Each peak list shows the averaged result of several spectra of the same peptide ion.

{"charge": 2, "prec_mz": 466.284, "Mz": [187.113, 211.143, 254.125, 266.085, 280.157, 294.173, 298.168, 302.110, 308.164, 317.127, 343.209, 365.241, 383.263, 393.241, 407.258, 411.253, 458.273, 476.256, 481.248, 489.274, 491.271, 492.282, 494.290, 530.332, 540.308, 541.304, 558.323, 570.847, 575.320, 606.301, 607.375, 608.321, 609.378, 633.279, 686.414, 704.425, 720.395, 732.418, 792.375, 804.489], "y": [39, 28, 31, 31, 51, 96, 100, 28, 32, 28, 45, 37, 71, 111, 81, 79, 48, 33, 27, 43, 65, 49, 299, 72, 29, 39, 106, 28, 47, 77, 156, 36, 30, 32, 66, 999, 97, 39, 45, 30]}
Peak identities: 211.143 is internal PL, 280.157 is internal PLS-H2O, 294.173 is y(2), 298.168 is internal PLS, 393.241 is y(7)-H2O^2+, 407.258 is y(3), 411.253 is internal PLSI, 494.290 is y(4), 558.323 is internal PLSIF, 607.375 is y(5), 686.414 is y(6)-H2O, 704.425 is y(6)
Possible identities:
* QVPLSIFK (prob. 0.99)
Modified residues: none | Elemental formula: C45H74N10O11 | Calculated monoisotopic mass: 930.5539 Da | Intensity explained: 64% | Bonds covered: 5 of 7 | Order not shown by the fragments: Q1-V2, F7-K8

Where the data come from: The origin of the sample is Zea mays. Peptide fragmentation: CID.